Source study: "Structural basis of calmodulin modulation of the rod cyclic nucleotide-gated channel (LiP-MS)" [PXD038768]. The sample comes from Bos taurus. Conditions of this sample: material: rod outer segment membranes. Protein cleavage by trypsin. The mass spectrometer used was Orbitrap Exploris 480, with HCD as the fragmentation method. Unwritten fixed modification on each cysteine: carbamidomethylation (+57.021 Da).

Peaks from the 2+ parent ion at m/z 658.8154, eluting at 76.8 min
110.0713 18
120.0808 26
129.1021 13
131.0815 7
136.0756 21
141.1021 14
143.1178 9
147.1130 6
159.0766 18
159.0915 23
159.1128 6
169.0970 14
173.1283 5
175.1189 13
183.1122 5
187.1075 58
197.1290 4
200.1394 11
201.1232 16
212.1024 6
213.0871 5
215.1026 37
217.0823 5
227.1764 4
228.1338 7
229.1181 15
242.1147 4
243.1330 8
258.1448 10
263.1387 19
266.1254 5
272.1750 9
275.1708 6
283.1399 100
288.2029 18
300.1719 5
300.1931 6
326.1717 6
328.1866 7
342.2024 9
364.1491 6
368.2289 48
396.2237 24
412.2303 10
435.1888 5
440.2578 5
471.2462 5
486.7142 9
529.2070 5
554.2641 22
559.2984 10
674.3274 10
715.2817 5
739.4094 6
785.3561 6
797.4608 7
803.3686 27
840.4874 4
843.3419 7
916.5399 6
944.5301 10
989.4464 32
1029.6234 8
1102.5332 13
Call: DVLWEDFHQK, confident
Chemical formula: C61H85N15O18
Error: -2.6 ppm
Intensity explained: 38%
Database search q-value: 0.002
From protein: Amphiphysin (AMPH, A0A3Q1MHL4)
Protein's organism: Bos taurus
Specificity: one end was not made by the enzyme
Assigned peaks: {"147.11": "y1", "275.17": "y2", "412.23": "y3", "559.30": "y4", "674.33": "y5", "803.37": "y6", "989.45": "y7", "1102.53": "y8", "215.10": "b2", "328.19": "b3", "129.10": "y1-H2O", "258.14": "y2-NH3", "785.36": "y6-H2O", "486.71": "y7-NH3^2+", "187.11": "a2", "300.19": "a3", "529.21": "int(EDFH)", "110.07": "imm. H", "120.08": "imm. F", "159.09": "imm. W"}